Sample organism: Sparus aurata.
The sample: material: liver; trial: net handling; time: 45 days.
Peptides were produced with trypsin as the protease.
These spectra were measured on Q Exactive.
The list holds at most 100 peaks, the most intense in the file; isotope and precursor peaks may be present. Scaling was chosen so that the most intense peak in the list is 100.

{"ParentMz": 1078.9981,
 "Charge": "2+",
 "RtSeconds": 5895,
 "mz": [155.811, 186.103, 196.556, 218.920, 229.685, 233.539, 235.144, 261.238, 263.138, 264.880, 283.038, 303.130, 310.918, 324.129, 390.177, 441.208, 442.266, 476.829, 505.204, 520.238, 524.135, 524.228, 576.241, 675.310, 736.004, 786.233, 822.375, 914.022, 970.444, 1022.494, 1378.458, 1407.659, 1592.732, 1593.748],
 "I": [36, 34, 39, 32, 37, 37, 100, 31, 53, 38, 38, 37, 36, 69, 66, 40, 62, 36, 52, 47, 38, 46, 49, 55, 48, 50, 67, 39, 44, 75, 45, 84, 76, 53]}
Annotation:
ion	m/z
y3 +HAY	390.177
y4 +D	505.204
y5 +A	576.241
y6 +V	675.310
y7 +F	822.375
y9 +SL	1022.494
y13	1407.659
y16 +GGA	1592.732
b2 +YV	263.138
a2	235.144
internal SSGA	303.130
internal ADH	324.129
y16+i	1593.748
Candidates:
#1 YVSSGAGGAAAQDSLFVADHAY (90%)
Chemical formula: C95H137N25O33
Monoisotopic mass: 2155.9811 Da
Share of listed intensity explained: 49%
Backbone bonds with an ion: 9 of 21
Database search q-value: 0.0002
Protein's organism: Sparus aurata
Measured neutral mass: 2155.982 Da